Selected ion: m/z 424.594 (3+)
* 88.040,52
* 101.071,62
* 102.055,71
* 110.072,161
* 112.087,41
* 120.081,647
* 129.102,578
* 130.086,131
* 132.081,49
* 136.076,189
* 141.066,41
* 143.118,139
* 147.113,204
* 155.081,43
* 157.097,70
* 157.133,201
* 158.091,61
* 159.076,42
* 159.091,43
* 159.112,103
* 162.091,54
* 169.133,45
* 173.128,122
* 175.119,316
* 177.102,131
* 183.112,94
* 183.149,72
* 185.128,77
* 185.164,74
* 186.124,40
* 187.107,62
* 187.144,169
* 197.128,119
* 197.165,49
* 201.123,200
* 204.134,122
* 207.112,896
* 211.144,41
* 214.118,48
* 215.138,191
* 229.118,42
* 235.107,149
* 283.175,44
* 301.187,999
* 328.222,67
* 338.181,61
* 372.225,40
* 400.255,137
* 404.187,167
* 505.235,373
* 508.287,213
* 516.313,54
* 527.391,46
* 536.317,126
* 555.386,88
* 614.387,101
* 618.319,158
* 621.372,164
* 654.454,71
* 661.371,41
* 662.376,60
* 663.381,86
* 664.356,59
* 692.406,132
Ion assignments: 505.235 y4, 175.119 y1, 404.187 y3, 618.319 y5, 555.386 b5, 654.454 b6, 158.091 y1-NH3, 527.391 a5, 112.087 immonium R-NH3, 211.144 b2-NH3
Match: KVTLLVITGD[+57.0215]R
Confidence in the match: 40%
Precursor neutral mass: 1270.760 Da

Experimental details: Sample organism: Phaeodactylum tricornutum. Conditions of this sample: material: cells. Protease used: trypsin. Data were collected on Q Exactive Plus.